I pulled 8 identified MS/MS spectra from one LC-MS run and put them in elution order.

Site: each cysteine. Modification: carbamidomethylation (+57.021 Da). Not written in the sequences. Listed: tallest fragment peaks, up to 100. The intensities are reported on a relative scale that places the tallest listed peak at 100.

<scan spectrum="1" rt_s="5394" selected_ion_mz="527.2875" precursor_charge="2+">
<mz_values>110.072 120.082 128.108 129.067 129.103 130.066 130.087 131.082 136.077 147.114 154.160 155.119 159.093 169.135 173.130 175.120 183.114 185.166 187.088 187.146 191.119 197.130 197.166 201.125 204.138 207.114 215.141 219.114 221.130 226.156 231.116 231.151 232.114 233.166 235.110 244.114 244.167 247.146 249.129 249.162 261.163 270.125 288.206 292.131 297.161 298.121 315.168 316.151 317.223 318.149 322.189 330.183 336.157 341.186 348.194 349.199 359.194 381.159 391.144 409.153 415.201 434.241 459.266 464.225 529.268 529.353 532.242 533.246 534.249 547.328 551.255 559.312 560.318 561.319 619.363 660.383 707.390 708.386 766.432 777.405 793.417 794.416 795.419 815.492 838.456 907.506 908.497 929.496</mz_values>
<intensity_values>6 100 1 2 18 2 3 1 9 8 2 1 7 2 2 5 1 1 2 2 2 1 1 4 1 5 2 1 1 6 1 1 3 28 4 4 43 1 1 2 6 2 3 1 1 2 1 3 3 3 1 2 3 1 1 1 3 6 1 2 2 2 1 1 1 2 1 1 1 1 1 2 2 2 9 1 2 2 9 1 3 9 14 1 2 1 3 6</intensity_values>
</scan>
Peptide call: FLSFTVDPK
Probability correct: 99%
Cleavages seen: 6 of 8
Residues the ladder does not order: F1-L2, T5-V6
Matched peaks: immonium F = 120.082 | y1-H2O = 129.103 | y1-NH3 = 130.087 | y1 = 147.114 | LS-CO internal = 173.130 | LS-H2O internal = 183.114 | LS internal = 201.125 | SF-CO internal = 207.114 | y2-H2O = 226.156 | a2 = 233.166 | SF internal = 235.110 | y2 = 244.167 | b2 = 261.163 | TVD internal = 316.151 | SFT-H2O internal = 318.149 | b3-H2O = 330.183 | SFT internal = 336.157 | y3-H2O = 341.186 | b3 = 348.194 | y3 = 359.194 | y5 = 559.312 | y7 = 793.417

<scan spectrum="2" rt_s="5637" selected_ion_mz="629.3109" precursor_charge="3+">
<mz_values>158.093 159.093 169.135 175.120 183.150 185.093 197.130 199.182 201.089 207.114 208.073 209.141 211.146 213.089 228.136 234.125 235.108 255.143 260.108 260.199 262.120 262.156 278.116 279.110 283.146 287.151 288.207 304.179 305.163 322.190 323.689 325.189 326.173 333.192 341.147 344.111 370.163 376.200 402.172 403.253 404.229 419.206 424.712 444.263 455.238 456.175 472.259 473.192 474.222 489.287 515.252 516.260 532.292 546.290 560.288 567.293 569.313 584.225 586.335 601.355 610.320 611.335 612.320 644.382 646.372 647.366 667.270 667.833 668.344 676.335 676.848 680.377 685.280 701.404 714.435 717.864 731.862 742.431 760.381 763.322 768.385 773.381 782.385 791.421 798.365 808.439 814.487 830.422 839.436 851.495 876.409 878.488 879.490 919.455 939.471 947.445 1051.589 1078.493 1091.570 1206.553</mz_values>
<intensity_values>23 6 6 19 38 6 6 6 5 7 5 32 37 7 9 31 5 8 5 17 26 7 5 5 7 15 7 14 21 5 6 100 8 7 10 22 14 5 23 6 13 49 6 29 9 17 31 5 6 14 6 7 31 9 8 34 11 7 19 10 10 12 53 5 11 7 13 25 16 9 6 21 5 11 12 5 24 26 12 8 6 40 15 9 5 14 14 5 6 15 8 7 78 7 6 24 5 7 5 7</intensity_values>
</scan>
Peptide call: FCRPDSLAMQIYAASR
Probability correct: 90%
Cleavages seen: 10 of 15
Residues the ladder does not order: F1-S6
Matched peaks: y1-NH3 = 158.093 | y1 = 175.120 | y2 = 262.156 | y3 = 333.192 | y4 = 404.229 | b8++ = 474.222 | y5 = 567.293 | y6 = 680.377 | b6 = 763.322 | y7-NH3 = 791.421 | y7 = 808.439 | b7 = 876.409 | a8 = 919.455 | y8 = 939.471 | b8 = 947.445 | b9 = 1078.493 | b10 = 1206.553

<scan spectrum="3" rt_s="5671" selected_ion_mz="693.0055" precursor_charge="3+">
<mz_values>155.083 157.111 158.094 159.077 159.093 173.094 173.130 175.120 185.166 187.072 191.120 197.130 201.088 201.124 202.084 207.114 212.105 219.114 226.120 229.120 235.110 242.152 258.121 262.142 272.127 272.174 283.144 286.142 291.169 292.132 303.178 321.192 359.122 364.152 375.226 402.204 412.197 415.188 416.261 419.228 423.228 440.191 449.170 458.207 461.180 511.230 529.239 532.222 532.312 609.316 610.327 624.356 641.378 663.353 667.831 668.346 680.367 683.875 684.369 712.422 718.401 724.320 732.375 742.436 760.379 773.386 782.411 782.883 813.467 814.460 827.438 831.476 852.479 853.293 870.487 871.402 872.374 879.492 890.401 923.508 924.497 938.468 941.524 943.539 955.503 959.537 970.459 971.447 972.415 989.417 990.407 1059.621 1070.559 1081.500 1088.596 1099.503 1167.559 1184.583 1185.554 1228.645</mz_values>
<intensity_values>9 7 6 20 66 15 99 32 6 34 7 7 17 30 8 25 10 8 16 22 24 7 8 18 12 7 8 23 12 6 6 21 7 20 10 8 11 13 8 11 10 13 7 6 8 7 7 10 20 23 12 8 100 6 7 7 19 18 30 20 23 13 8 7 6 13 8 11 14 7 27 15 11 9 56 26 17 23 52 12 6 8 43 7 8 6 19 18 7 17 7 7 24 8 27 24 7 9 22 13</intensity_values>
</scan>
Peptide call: EAAWACSNVFAGTAPQIQR
Probability correct: 99%
Cleavages seen: 13 of 18
Residues the ladder does not order: E1-A2, C6-V9, P15-Q16
Matched peaks: y1-H2O = 157.111 | y1-NH3 = 158.094 | immonium W = 159.093 | a2 = 173.094 | y1 = 175.120 | b2 = 201.088 | b3 = 272.127 | y2 = 303.178 | y5++ = 321.192 | y3 = 416.261 | b4-H2O = 440.191 | b4 = 458.207 | b5-H2O = 511.230 | b5 = 529.239 | y5-NH3 = 624.356 | y5 = 641.378 | y6 = 712.422 | y7 = 813.467 | y8-H2O = 852.479 | y8 = 870.487 | y9-H2O = 923.508 | y9-NH3 = 924.497 | y9 = 941.524 | b9 = 989.417 | y10 = 1088.596
Looks chimeric with: DAVEVFDADFEK, charge 2, m/z 692.82; its peaks: b2 = 187.072 | b3 = 286.142 | b4 = 415.188 | y3 = 423.228 | y6 = 724.320 | y8 = 970.459 | y9 = 1099.503

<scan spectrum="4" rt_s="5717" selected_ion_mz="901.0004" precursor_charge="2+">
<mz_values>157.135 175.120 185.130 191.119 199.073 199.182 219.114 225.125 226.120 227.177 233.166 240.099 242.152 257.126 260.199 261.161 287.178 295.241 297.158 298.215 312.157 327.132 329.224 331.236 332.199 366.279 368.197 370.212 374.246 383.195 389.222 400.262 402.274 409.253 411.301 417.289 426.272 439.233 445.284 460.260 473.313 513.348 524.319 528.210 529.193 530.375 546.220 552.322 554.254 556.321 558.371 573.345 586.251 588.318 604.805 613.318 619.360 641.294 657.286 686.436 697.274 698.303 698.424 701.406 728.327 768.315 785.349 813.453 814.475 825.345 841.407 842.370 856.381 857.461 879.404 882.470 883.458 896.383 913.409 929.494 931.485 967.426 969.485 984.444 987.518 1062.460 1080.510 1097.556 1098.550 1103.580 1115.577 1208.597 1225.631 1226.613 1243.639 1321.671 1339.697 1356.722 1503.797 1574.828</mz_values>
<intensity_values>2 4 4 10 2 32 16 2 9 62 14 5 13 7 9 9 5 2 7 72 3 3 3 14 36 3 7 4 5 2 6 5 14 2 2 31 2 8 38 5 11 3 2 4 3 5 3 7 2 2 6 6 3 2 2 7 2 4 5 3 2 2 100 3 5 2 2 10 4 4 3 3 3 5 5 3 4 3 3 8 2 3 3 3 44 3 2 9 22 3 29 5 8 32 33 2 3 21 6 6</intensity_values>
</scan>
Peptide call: ILAFIQQSSDPQAAALK
Probability correct: 99%
Cleavages seen: 12 of 16
Residues the ladder does not order: P11-Q12, L16-K17
Matched peaks: LA-CO internal = 157.135 | LA internal = 185.130 | AF-CO internal = 191.119 | a2 = 199.182 | AF internal = 219.114 | PQ internal = 226.120 | b2 = 227.177 | FI-CO internal = 233.166 | IQ internal = 242.152 | QQ internal = 257.126 | y2 = 260.199 | FI internal = 261.161 | PQA internal = 297.158 | b3 = 298.215 | y3 = 331.236 | LAF internal = 332.199 | PQAA internal = 368.197 | IQQ internal = 370.212 | FIQ internal = 389.222 | y4 = 402.274 | a4 = 417.289 | PQAAA internal = 439.233 | b4 = 445.284 | AFIQ internal = 460.260 | y5 = 473.313 | a5 = 530.375 | PQAAAL internal = 552.322 | b5 = 558.371 | y12-H2O++ = 613.318 | y7 = 698.424 | y8 = 813.453 | y9-H2O = 882.470 | y9-NH3 = 883.458 | y10 = 987.518 | y11-NH3 = 1098.550 | b10 = 1103.580 | y11 = 1115.577 | y12-H2O = 1225.631 | y12-NH3 = 1226.613 | y12 = 1243.639 | y13-NH3 = 1339.697 | y13 = 1356.722 | y14 = 1503.797 | y15 = 1574.828

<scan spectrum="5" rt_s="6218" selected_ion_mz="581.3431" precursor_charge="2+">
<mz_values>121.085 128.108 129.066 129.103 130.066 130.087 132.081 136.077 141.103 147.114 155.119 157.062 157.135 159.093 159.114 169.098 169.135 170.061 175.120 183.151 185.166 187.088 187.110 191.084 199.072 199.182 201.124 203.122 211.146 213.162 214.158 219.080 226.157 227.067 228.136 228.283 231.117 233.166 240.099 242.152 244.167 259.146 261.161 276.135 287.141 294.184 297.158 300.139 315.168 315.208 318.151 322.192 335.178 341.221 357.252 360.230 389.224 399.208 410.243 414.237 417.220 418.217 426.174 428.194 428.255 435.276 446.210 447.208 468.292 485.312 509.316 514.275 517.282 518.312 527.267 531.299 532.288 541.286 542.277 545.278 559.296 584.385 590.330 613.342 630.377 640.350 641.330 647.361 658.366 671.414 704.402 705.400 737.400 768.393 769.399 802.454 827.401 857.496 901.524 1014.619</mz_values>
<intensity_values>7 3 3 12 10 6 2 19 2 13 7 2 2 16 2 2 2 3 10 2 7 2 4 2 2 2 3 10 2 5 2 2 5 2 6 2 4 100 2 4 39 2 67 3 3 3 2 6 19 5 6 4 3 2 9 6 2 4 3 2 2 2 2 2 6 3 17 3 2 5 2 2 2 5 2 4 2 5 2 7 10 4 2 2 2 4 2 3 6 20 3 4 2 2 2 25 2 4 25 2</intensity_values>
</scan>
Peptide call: FLVMSVQIPK
Probability correct: 99%
Cleavages seen: 8 of 9
Residues the ladder does not order: F1-L2
Matched peaks: y1-H2O = 129.103 | y1-NH3 = 130.087 | y1 = 147.114 | SV-CO internal = 159.114 | SV-H2O internal = 169.098 | IP-CO internal = 183.151 | LV-CO internal = 185.166 | SV internal = 187.110 | MS-CO internal = 191.084 | VM-CO internal = 203.122 | IP internal = 211.146 | LV internal = 213.162 | QI-CO internal = 214.158 | MS internal = 219.080 | y2-H2O = 226.157 | VQ internal = 228.136 | VM internal = 231.117 | a2 = 233.166 | QI internal = 242.152 | y2 = 244.167 | b2 = 261.161 | SVQ-H2O internal = 297.158 | VMS-H2O internal = 300.139 | SVQ internal = 315.168 | VMS internal = 318.151 | VQI internal = 341.221 | y3 = 357.252 | b3 = 360.230 | VMSV internal = 417.220 | SVQI internal = 428.255 | MSVQ internal = 446.210 | y4 = 485.312 | y5 = 584.385 | y6 = 671.414 | y7 = 802.454 | y8 = 901.524

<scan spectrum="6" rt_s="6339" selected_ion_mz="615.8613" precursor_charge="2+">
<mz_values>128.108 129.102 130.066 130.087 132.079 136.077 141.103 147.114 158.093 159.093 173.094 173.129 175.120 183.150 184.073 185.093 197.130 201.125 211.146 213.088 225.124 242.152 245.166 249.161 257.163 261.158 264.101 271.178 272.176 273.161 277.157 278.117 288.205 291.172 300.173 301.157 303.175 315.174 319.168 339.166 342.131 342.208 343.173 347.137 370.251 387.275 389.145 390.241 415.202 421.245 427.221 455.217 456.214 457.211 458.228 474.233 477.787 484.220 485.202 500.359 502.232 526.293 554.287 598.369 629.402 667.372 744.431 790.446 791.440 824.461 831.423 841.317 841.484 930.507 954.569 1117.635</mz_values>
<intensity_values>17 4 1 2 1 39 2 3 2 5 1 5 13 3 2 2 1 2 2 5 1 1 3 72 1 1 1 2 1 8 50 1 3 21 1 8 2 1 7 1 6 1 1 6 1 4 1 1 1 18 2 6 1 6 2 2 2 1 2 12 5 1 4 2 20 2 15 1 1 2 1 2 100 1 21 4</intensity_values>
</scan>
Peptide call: LYLPDEIVIR
Probability correct: 99%
Cleavages seen: 9 of 9
Residues the ladder does not order: none
Matched peaks: immonium Y = 136.077 | y1-NH3 = 158.093 | y1 = 175.120 | LP-CO internal = 183.150 | PD-CO internal = 185.093 | LP internal = 211.146 | PD internal = 213.088 | a2 = 249.161 | y2-NH3 = 271.178 | b2 = 277.157 | y2 = 288.205 | PDE internal = 342.131 | y3-NH3 = 370.251 | y3 = 387.275 | b3 = 390.241 | y7++ = 421.245 | LPDE internal = 455.217 | y8++ = 477.787 | y4 = 500.359 | PDEIV internal = 554.287 | y5 = 629.402 | PDEIVI internal = 667.372 | y6 = 744.431 | y7-NH3 = 824.461 | y7 = 841.484 | y8 = 954.569 | y9 = 1117.635

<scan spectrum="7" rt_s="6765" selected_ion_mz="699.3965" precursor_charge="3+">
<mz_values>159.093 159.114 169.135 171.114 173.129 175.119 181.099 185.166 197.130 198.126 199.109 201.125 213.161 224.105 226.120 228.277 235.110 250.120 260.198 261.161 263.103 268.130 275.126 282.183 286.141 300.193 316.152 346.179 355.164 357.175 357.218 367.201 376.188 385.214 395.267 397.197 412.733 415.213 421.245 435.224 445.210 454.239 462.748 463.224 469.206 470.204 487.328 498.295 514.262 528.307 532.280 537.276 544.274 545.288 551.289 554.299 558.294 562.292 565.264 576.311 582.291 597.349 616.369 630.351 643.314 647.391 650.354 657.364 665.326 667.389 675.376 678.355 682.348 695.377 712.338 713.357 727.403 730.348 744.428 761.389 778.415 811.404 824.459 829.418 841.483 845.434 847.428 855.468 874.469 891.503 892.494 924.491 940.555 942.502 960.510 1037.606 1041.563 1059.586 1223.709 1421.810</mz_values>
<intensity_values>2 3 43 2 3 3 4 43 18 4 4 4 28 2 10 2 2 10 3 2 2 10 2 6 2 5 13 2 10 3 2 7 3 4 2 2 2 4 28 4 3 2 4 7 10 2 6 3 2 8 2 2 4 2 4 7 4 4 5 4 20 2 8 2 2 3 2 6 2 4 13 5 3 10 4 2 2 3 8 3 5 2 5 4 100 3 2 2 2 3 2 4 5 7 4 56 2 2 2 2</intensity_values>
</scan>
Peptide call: IVSLDFPTSVPVPQENLIK
Probability correct: 99%
Cleavages seen: 13 of 18
Residues the ladder does not order: I1-V2, L4-D5, P7-T8, N16-L17, I18-K19
Matched peaks: VP-CO internal = 169.135 | PT-CO internal = 171.114 | SL-CO internal = 173.129 | PT-H2O internal = 181.099 | a2 = 185.166 | VP internal = 197.130 | PQ-CO internal = 198.126 | PT internal = 199.109 | SL internal = 201.125 | b2 = 213.161 | PQ internal = 226.120 | DF-CO internal = 235.110 | y2 = 260.198 | DF internal = 263.103 | PTS-H2O internal = 268.130 | b3-H2O = 282.183 | PTS internal = 286.141 | b3 = 300.193 | SLD internal = 316.152 | FPT internal = 346.179 | PQE internal = 355.164 | LDF internal = 376.188 | b4-H2O = 395.267 | y7-NH3++ = 412.733 | y7++ = 421.245 | SLDF internal = 463.224 | PQEN internal = 469.206 | y4 = 487.328 | b5 = 528.307 | PVPQE internal = 551.289 | PQENL internal = 582.291 | y5 = 616.369 | b6-H2O = 657.364 | PVPQEN internal = 665.326 | b6 = 675.376 | PQENLI internal = 695.377 | y6-NH3 = 727.403 | y6 = 744.428 | y7-NH3 = 824.459 | y7 = 841.483 | b8-H2O = 855.468 | y8 = 940.555 | b9 = 960.510 | y9 = 1037.606 | b10-H2O = 1041.563 | b10 = 1059.586 | y11 = 1223.709 | y13 = 1421.810

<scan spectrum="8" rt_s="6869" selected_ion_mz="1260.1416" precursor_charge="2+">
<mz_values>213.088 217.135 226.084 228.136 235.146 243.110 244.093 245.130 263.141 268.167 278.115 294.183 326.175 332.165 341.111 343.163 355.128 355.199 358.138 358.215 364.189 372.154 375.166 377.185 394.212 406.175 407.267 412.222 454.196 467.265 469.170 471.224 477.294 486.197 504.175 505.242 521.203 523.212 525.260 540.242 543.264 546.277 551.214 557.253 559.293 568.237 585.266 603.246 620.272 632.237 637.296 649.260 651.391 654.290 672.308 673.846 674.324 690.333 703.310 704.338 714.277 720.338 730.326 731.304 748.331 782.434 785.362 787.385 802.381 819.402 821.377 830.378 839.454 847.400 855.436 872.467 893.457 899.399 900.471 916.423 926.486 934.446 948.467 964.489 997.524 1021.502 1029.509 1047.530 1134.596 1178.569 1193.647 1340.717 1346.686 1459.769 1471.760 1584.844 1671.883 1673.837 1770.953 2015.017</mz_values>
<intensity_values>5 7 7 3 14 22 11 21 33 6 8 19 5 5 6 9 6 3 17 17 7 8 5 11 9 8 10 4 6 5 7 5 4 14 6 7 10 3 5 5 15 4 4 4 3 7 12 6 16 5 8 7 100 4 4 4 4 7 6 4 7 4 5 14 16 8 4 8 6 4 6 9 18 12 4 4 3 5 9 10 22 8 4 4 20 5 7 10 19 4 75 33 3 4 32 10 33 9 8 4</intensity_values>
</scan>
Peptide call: VYNQDQVSIMFPVASGMPFIFK selected as M+1
Probability correct: 90%
Cleavages seen: 17 of 21
Residues the ladder does not order: V1-Y2, P12-V13, P18-F19, F21-K22
Matched peaks: QV internal = 228.136 | a2 = 235.146 | NQ internal = 243.110 | QD internal = 244.093 | b2-H2O = 245.130 | b2 = 263.141 | PVA internal = 268.167 | YN internal = 278.115 | y2 = 294.183 | SIM internal = 332.165 | DQV internal = 343.163 | PVAS internal = 355.199 | NQD internal = 358.138 | PFI internal = 358.215 | QDQ internal = 372.154 | b3 = 377.185 | YNQ internal = 406.175 | y3 = 407.267 | PVASG internal = 412.222 | QDQV internal = 471.224 | NQDQ internal = 486.197 | b4 = 505.242 | YNQD internal = 521.203 | PVASGM internal = 543.264 | b5-NH3 = 603.246 | b5 = 620.272 | y5 = 651.391 | a6 = 720.338 | b6-H2O = 730.326 | b6-NH3 = 731.304 | b6 = 748.331 | y6 = 782.434 | a7 = 819.402 | b7-NH3 = 830.378 | y7 = 839.454 | b7 = 847.400 | b8-H2O = 916.423 | y8 = 926.486 | y9 = 997.524 | b9-H2O = 1029.509 | b10 = 1178.569 | y11 = 1193.647 | y12 = 1340.717 | y13 = 1471.760 | y14 = 1584.844 | y15 = 1671.883 | y16 = 1770.953

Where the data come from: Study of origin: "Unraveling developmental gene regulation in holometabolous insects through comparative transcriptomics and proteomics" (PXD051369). The sample under study is from Bombyx mori. Sample conditions: material: whole animal; time: egg, freshly laid (white); stage: egg. The protease here was trypsin. Instrument: Orbitrap Exploris 480 (fragmentation by HCD).